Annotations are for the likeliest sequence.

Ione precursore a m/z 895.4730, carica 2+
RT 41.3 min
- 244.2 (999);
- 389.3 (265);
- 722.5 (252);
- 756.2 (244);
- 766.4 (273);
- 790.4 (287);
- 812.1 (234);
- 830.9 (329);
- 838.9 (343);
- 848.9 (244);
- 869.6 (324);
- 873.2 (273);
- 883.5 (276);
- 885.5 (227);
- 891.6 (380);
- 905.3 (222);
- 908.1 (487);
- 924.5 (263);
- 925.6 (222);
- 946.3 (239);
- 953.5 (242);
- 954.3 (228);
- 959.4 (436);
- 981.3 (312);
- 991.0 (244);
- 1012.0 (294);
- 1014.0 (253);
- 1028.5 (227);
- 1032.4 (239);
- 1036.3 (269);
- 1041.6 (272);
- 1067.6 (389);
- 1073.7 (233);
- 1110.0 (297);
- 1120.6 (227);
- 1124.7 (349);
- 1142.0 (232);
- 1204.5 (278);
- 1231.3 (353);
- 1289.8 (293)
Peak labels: [(244.2, "y2 +PK"), (790.4, "y14^2"), (1067.6, "b9"), (1124.7, "b10 +G"), (722.5, "a6"), (838.9, "y8 or y15^2")]
Rank 1: IPYQFTDSDGPILVPK 90%
Calculated mass: 1788.9298 Da
Precursor error: +0.9 ppm
Cleavages seen: 4 of 15
Source protein: Flagellar M-ring protein (fliF, P57175)
Protein positions: 78-93
Observed mass: 1788.931 Da
Order taken from the database: I1-P2, Y3-D9, P11-V14, P15-K16

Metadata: This one is from Buchnera aphidicola str. APS (Acyrthosiphon pisum). Experimental condition: strain: APS (symbiont of Acyrthosiphon pisum); material: Buchnera cells isolated from pea aphids; host: Acyrthosiphon pisum line LSR1, 4th instar. Proteolytic enzyme: trypsin. Acquisition instrument: Orbitrap Fusion. Fragment tolerance: 0.5 m/z.